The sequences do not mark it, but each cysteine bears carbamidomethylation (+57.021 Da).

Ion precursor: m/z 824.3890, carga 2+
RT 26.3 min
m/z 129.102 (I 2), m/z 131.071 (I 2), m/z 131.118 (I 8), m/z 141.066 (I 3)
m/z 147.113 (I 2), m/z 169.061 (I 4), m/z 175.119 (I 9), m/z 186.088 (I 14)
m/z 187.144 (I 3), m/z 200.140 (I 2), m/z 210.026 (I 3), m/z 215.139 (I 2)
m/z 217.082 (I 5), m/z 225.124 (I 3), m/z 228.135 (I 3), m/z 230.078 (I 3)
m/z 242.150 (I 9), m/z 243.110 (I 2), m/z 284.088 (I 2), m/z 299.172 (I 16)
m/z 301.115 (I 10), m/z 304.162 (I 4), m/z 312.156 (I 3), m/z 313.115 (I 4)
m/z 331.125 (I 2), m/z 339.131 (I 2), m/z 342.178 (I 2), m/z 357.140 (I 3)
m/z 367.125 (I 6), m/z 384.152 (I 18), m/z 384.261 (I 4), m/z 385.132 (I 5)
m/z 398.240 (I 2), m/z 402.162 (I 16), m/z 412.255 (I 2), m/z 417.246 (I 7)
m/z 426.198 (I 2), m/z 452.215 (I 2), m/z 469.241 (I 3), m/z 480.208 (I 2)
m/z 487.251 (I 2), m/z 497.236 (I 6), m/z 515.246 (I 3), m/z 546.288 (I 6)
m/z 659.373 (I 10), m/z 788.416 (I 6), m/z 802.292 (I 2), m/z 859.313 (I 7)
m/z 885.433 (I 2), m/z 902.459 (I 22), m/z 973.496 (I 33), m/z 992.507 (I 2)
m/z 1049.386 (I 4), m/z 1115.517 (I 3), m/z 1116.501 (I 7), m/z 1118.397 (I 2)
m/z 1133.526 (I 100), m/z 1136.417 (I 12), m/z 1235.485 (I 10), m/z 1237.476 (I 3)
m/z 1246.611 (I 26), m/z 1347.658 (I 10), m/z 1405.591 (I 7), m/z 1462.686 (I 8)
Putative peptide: ANDTICANELEIER
P(correct): 99%
Not ruled out: -
Chemical formula: C66H110N20O27S | Monoisotopic mass: 1646.7570 Da | Error: +3.9 ppm | Cleavages seen: 12 of 13 | From protein: Centrosomal protein of 63 kDa (CEP63, Q96MT8)
Labelled peaks:
m/z 129.102 (I 2) unknown, m/z 131.071 (I 2) unknown, m/z 131.118 (I 8) unknown, m/z 141.066 (I 3) unknown
m/z 147.113 (I 2) unknown, m/z 169.061 (I 4) b2-NH3, m/z 175.119 (I 9) y1, m/z 186.088 (I 14) b2
m/z 187.144 (I 3) int TI-CO, m/z 200.140 (I 2) unknown, m/z 210.026 (I 3) unknown, m/z 215.139 (I 2) int TI
m/z 217.082 (I 5) int DT, m/z 225.124 (I 3) unknown, m/z 228.135 (I 3) unknown, m/z 230.078 (I 3) int ND
m/z 242.150 (I 9) unknown, m/z 243.110 (I 2) unknown, m/z 284.088 (I 2) b3-NH3, m/z 299.172 (I 16) unknown
m/z 301.115 (I 10) b3, m/z 304.162 (I 4) y2, m/z 312.156 (I 3) unknown, m/z 313.115 (I 4) int NDT-H2O
m/z 331.125 (I 2) int NDT, m/z 339.131 (I 2) unknown, m/z 342.178 (I 2) unknown, m/z 357.140 (I 3) unknown
m/z 367.125 (I 6) unknown, m/z 384.152 (I 18) b4-H2O, m/z 384.261 (I 4) unknown, m/z 385.132 (I 5) b4-NH3
m/z 398.240 (I 2) unknown, m/z 402.162 (I 16) b4, m/z 412.255 (I 2) unknown, m/z 417.246 (I 7) y3
m/z 426.198 (I 2) unknown, m/z 452.215 (I 2) unknown, m/z 469.241 (I 3) unknown, m/z 480.208 (I 2) unknown
m/z 487.251 (I 2) y8++, m/z 497.236 (I 6) b5-H2O, m/z 515.246 (I 3) b5, m/z 546.288 (I 6) y4
m/z 659.373 (I 10) y5, m/z 788.416 (I 6) y6, m/z 802.292 (I 2) unknown, m/z 859.313 (I 7) unknown
m/z 885.433 (I 2) y7-NH3, m/z 902.459 (I 22) y7, m/z 973.496 (I 33) y8, m/z 992.507 (I 2) unknown
m/z 1049.386 (I 4) unknown, m/z 1115.517 (I 3) y9-H2O, m/z 1116.501 (I 7) y9-NH3, m/z 1118.397 (I 2) unknown
m/z 1133.526 (I 100) y9, m/z 1136.417 (I 12) unknown, m/z 1235.485 (I 10) unknown, m/z 1237.476 (I 3) unknown
m/z 1246.611 (I 26) y10, m/z 1347.658 (I 10) y11, m/z 1405.591 (I 7) unknown, m/z 1462.686 (I 8) y12

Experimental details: The specimen is from Homo sapiens. The study characterises the protein content of stress granules in a neural human cell model carrying wild-type FUS or the ALS-linked FUS P525L mutant. Stress granules induced by arsenite were immunoprecipitated through GFP-tagged G3BP1, with beads-only controls, in triplicate. The sample: material: stress granule immunoprecipitate; genotype: FUS wild type; treatment: anti-GFP pull-down (GFP-G3BP1); stress: sodium arsenite 0.5 mM. The protease used was trypsin. Acquisition: HCD on Orbitrap Exploris 480.